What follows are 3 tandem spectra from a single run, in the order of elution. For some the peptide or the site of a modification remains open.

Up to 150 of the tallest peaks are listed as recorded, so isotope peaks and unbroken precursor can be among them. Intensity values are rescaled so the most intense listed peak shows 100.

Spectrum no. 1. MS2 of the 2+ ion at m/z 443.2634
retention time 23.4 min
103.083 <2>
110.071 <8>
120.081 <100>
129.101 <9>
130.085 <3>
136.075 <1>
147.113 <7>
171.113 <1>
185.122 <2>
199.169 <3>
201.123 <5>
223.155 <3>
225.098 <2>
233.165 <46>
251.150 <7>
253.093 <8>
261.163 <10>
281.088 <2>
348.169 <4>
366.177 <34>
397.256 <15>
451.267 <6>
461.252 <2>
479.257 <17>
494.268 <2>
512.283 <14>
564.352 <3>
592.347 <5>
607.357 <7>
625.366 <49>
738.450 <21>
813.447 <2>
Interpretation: FLIDHIK [0.90]
Elemental formula: C43H68N10O10
Precursor mass error: +0.3 ppm
Cleavages seen: 5 of 6
Precursor neutral mass: 884.512 Da
Peak assignments:
m/z 147.113: y1
m/z 397.256: y3
m/z 512.283: y4
m/z 625.366: y5
m/z 738.450: y6
m/z 129.101: y1-H2O
m/z 130.085: y1-NH3
m/z 494.268: y4-H2O
m/z 607.357: y5-H2O
m/z 233.165: a2
m/z 223.155: int HI-CO
m/z 225.098: int DH-CO
m/z 251.150: int HI
m/z 253.093: int DH
m/z 366.177: int IDH
m/z 479.257: int LIDH
m/z 110.071: H immonium
m/z 120.081: F immonium

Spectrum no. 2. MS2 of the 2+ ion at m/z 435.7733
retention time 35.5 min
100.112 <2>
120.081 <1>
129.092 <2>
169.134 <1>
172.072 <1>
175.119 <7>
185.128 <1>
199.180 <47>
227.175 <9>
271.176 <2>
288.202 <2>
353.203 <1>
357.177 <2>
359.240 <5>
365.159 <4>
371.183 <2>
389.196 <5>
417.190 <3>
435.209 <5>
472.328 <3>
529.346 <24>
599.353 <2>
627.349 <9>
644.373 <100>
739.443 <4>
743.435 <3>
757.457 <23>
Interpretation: no reliable match
Precursor neutral mass: 869.532 Da

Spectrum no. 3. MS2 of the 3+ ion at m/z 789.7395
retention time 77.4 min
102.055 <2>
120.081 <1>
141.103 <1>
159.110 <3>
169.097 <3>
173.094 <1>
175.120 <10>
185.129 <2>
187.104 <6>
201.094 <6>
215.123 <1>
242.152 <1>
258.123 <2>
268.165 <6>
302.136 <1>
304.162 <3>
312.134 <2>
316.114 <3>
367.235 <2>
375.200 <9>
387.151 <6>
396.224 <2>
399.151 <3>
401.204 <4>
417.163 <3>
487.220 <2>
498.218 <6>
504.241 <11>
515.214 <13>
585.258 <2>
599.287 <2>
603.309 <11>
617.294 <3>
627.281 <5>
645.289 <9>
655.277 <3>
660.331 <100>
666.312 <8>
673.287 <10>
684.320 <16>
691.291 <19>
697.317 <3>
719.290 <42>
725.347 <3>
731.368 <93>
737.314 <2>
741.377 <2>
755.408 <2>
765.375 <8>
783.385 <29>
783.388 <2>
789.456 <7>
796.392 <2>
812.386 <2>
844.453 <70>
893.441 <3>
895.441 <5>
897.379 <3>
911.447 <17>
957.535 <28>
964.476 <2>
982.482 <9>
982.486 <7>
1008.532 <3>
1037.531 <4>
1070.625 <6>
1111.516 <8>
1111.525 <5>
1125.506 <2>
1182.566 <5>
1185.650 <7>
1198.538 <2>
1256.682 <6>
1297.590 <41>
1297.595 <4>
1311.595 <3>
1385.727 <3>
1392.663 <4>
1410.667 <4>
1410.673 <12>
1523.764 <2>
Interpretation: unassigned
Precursor neutral mass: 2366.197 Da

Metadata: Proteolysis: trypsin.